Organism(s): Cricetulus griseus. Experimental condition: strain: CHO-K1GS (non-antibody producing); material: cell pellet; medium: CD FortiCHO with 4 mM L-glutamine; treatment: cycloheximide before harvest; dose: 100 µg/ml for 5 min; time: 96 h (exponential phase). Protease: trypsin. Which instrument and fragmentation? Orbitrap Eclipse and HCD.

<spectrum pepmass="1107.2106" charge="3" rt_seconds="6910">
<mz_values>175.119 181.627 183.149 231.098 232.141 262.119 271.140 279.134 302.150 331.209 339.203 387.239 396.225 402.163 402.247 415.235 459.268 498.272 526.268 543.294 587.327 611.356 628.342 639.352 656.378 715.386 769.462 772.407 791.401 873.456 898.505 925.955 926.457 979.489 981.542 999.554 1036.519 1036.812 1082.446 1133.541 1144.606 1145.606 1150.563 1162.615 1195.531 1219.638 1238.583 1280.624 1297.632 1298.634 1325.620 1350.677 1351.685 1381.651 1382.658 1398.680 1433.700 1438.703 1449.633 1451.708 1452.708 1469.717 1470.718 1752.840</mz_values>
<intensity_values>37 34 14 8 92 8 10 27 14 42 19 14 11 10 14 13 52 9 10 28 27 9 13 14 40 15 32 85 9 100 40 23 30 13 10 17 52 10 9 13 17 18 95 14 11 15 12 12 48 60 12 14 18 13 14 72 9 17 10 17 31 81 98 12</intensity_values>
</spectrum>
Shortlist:
* FGPLQILETYGMTEGNVATFNYTGQQGAVGR (prob. 0.99)
Intensity explained: 80%
Bonds covered: 24 of 30
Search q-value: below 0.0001
Annotation: y1 175.12; int ET 231.10; y2 232.14; int FN 262.12; int GNV 271.14; b3 302.15; y3 331.21; int PLQ 339.20; a4 387.24; int GPLQ 396.23; int TEGN 402.16; y4 402.25; b4 415.24; y5 459.27; b5-NH3 526.27; b5 543.29; y6 587.33; b6-NH3 639.35; b6 656.38; y7 715.39; b7 769.46; y8 772.41; y9 873.46; b8 898.51; b9-H2O 981.54; b9 999.55; y10 1036.52; y11-NH3 1133.54; b10-H2O 1144.61; b10-H2O iso1 1145.61; y11 1150.56; b10 1162.62; b11 1219.64; y12 1297.63; y12 iso1 1298.63; b12 1350.68; b12 iso1 1351.69; y13-NH3 1381.65; y13-NH3 iso1 1382.66; y13 1398.68; y14 1469.72; y14 iso1 1470.72